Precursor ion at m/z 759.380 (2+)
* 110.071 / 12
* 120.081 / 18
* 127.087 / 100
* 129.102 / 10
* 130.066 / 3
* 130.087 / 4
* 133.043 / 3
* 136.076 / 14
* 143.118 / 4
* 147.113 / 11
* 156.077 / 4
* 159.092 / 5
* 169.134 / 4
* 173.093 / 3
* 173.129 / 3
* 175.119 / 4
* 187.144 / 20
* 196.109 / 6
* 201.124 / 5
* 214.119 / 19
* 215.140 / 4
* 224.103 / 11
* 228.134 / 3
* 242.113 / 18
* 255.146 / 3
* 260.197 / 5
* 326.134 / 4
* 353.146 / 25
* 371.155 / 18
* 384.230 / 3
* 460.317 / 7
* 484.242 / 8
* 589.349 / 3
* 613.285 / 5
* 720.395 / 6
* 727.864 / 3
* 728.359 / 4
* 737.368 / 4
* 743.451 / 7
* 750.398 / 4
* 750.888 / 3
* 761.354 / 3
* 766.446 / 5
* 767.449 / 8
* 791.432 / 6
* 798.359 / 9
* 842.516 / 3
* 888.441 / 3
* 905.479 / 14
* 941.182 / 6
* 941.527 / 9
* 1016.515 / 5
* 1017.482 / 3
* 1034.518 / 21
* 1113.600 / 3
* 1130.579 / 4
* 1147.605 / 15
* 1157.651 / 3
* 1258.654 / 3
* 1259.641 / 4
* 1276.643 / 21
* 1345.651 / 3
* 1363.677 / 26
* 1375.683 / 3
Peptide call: (cam)-PSELENAMESLIK (70%)
Annotation: 127.087 a1+ | 129.102 y1-H2O+ | 130.087 y1-NH3+ | 147.113 y1+ | 173.129 internal SL-CO | 201.124 internal SL | 214.119 a2+ | 224.103 b2-H2O+ | 242.113 b2+ | 260.197 y2+ | 353.146 b3-H2O+ | 371.155 b3+ | 460.317 y4+ | 484.242 b4+ | 589.349 y5+ | 613.285 b5+ | 720.395 y6+ | 791.432 y7+ | 798.359 b7+ | 888.441 y8-NH3+ | 905.479 y8+ | 1016.515 y9-H2O+ | 1017.482 y9-NH3+ | 1034.518 y9+ | 1130.579 y10-NH3+ | 1147.605 y10+ | 1276.643 y11+ | 1345.651 y12-H2O+ | 1363.677 y12+

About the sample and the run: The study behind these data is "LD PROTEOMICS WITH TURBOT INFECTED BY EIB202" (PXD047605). The specimen is from Scophthalmus maximus. Sample details: material: liver lipid droplets; time: 48 hours post-injection; treatment: PBS injection (control). Protein digestion was performed with trypsin. Recorded with HCD fragmentation (instrument: Q Exactive HF).